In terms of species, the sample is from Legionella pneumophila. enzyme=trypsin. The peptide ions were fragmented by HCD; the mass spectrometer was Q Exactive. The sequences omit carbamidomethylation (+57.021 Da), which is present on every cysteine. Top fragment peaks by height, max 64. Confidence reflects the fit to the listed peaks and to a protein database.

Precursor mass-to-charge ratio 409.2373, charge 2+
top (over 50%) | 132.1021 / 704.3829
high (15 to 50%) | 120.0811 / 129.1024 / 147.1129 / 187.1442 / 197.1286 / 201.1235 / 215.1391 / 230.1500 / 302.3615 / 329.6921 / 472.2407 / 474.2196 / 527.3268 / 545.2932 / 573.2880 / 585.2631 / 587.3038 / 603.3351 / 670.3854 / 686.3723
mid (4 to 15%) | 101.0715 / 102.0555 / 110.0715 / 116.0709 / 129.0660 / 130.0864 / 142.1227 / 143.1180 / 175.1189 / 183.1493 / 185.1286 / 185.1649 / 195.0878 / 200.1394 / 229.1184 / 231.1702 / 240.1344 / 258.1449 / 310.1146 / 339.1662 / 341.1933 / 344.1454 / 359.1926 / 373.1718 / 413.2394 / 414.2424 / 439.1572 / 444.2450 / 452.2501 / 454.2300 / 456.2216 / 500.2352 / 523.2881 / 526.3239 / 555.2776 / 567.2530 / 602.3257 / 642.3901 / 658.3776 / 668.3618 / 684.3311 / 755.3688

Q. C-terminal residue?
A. L/I (leucine or isoleucine).

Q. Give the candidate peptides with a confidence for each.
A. {"ITKEDVL": "85%"}

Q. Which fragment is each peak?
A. 102.0555 [immonium E]; 132.1021 [y1]; 187.1442 [a2]; 197.1286 [b2-H2O]; 215.1391 [b2]; 231.1702 [y2]; 344.1454 [int. EDV]; 359.1926 [int. TKE]; 373.1718 [int. KED]; 472.2407 [int. KEDV]; 474.2196 [int. TKED]; 587.3038 [b5]; 603.3351 [y5]; 658.3776 [a6]; 668.3618 [b6-H2O]; 686.3723 [b6]; 704.3829 [y6]

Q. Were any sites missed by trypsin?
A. The enzyme failed to cut after K3, giving a count of 1.

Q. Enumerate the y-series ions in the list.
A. y1, y2, y5 and y6.